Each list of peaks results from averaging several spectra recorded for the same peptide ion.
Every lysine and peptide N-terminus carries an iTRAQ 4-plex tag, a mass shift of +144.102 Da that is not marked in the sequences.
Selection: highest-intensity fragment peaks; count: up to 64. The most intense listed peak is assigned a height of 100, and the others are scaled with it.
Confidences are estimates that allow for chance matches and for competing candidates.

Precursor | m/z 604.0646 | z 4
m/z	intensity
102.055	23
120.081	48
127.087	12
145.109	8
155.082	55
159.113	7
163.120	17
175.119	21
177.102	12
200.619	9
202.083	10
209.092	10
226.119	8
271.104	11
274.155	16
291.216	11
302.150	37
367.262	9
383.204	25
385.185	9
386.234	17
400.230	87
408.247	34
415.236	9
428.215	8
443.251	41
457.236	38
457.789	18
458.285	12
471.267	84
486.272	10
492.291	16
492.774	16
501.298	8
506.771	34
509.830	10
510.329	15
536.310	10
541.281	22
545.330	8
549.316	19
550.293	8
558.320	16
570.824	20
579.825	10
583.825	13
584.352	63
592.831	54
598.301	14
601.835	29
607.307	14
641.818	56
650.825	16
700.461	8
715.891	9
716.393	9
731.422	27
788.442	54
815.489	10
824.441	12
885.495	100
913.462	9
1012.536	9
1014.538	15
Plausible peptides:
* KTS(+79.97)LDVSNSVEPGFLAPGAR 0.75
* KT(+79.97)SLDVSNSVEPGFLAPGAR 0.25
Fragment assignments (first sequence): 175.12: y1; 400.23: y4; 200.62: y4++; 471.27: y5; 584.35: y6; 731.42: y7; 788.44: y8; 885.50: y9; 443.25: y9++; 1014.54: y10; 913.46: b5; 457.24: b5++; 1012.54: b6; 506.77: b6++; 607.31: b8++; 650.83: b9++; 383.20: y4-NH3; 700.46: b4-H3PO4; 815.49: b5-H3PO4; 408.25: b5-H3PO4++; 501.30: b7-H3PO4++; 541.28: b7-H2O++; 558.32: b8-H3PO4++; 598.30: b8-H2O++; 601.84: b9-H3PO4++; 641.82: b9-H2O++; 715.89: b11-H3PO4++; 127.09: int. PG-CO; 155.08: int. PG; 202.08: int. SN; 226.12: int. APG; 302.15: int. PGF; 415.24: int. PGFL; 486.27: int. PGFLA; 102.06: immonium E; 120.08: immonium F; 145.11: intact tag; 716.39: b11-H3PO4++ isotope

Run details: organism=Mus musculus. Fragmentation used: HCD.